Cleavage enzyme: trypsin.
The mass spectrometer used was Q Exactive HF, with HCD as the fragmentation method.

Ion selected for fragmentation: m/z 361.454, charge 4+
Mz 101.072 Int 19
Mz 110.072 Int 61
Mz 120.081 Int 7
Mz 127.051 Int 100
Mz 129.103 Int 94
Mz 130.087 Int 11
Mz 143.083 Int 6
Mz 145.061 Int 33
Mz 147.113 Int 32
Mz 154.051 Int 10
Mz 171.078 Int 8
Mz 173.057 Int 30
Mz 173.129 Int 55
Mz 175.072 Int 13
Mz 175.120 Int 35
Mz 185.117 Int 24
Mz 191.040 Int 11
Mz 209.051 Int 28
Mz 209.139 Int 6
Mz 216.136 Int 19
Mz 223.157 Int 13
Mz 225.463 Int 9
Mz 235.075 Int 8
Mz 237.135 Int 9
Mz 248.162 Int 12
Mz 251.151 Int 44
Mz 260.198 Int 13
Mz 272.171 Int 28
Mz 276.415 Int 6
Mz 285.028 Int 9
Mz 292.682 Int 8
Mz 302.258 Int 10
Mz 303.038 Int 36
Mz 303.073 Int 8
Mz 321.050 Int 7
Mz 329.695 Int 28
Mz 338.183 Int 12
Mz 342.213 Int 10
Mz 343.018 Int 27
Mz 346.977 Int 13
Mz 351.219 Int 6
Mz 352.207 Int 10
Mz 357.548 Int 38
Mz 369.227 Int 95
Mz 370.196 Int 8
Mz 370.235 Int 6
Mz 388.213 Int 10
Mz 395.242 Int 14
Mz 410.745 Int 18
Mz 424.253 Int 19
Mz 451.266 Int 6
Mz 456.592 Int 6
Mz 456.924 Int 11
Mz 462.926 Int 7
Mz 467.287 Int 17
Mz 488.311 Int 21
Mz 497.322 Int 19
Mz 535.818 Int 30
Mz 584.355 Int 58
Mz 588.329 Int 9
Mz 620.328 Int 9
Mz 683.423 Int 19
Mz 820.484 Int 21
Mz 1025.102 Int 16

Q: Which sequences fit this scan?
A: GDSLHLHVSKPPR
P(correct): 0.99

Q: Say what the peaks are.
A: 110.072 immonium H, 145.061 a2, 173.057 b2, 175.120 y1, 185.117 y3++, 209.139 HV-CO internal, 216.136 SK internal, 223.157 LH-CO internal, 237.135 HV internal, 251.151 LH internal, 272.171 y2, 292.682 y5++, 338.183 SLH internal, 342.213 y6++, 357.548 y9+++, 369.227 y3, 388.213 HLH internal, 395.242 y10+++, 410.745 y7++, 424.253 y11+++, 451.266 SLHL internal, 467.287 y8++, 497.322 y4, 535.818 y9++, 584.355 y5, 683.423 y6, 820.484 y7

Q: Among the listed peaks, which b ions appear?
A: b2.

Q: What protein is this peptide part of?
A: Nicalin (NCLN, A0A3Q2HMW2), residues 317 to 329.